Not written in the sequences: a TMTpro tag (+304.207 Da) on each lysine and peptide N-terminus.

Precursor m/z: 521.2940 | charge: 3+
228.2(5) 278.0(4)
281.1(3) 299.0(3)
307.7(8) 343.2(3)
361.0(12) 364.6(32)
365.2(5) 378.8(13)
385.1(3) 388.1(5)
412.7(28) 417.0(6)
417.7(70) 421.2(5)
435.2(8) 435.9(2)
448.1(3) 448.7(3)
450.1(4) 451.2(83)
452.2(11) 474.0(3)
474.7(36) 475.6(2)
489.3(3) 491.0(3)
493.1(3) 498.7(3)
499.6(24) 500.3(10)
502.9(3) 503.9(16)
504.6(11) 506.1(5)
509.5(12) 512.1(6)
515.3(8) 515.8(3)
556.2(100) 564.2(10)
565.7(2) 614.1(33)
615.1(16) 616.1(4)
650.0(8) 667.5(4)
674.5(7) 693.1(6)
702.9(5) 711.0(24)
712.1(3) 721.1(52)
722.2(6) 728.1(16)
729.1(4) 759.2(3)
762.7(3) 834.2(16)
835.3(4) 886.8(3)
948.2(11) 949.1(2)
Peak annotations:
| m/z | ion |
|---|---|
| 451.2 | y1 |
| 614.1 | y2 |
| 728.1 | y3 |
| 364.6 | y3(2+) |
| 421.2 | y4(2+) |
| 650.0 | b3 |
| 721.1 | b4 |
| 361.0 | b4(2+) |
| 834.2 | b5 |
| 417.7 | b5(2+) |
| 948.2 | b6 |
| 474.7 | b6(2+) |
| 556.2 | b7(2+) |
| 493.1 | a2 |
| 515.3 | parent-H2O(3+) |
| 452.2 | y1 13C |
| 615.1 | y2 13C |
| 722.2 | b4 13C |
| 729.1 | y3 13C |
| 835.3 | b5 13C |
| 949.1 | b6 13C |
Match: SEEALNYK
Match confidence: near certain, 99%
Modifications: only the fixed ones
Formula: C57[13C]14H114N12[15N]4O22
Calculated mass: 1560.8645 Da
Matched intensity: 65%
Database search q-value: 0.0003
Precursor neutral mass: 1560.860 Da
Residues whose order the peaks leave open: S1-E3

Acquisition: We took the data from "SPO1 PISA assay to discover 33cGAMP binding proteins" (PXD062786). The sample analysed here came from Bacillus phage SPO1. Conditions of this sample: material: phage-infected cell lysate; extract: soluble protein after heat treatment (PISA); multiplexed conditions: buffer control, 3′3′-cGAMP 200 µM, 3′3′-cGG 200 µM; heat gradient 48–58 °C. The protease used was trypsin. The instrument in this experiment was Orbitrap Eclipse; ions were fragmented by CID. Fragments were measured at unit resolution, so match them within 0.5 m/z.